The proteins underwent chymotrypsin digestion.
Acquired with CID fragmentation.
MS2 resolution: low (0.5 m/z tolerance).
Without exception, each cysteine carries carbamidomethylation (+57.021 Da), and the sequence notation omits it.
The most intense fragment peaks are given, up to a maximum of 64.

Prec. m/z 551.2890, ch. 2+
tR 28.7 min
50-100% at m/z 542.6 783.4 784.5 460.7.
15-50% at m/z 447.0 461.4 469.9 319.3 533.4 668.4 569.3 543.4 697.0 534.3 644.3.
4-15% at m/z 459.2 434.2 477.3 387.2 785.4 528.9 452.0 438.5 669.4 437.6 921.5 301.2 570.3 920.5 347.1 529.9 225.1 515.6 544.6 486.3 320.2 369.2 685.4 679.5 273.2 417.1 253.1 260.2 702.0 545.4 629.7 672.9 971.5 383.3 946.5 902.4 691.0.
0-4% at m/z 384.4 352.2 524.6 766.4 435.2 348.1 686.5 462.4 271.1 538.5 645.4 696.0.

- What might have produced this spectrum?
  RLLGEVDHY, 99%

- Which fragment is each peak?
  y2 at 319.3, y3 at 434.2, y4 at 533.4, b3 at 383.3, b5 at 569.3, b6 at 668.4, b7 at 783.4, b8 at 920.5, b8++ at 460.7, y2-H2O at 301.2, y5-H2O at 644.3, b2-NH3 at 253.1, b7-NH3 at 766.4, b8-H2O at 902.4, p-H2O++ at 542.6, y3 M+1 at 435.2, b5 M+1 at 570.3, y5-H2O M+1 at 645.4, b6 M+1 at 669.4

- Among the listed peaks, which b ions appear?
  b3, b5, b6, b7 and b8.

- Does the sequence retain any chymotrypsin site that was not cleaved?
  Missed cleavages: 2; C-terminal to L2 and L3.

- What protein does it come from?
  Ficolin-3 (FCN3, O75636), residues 199 to 207.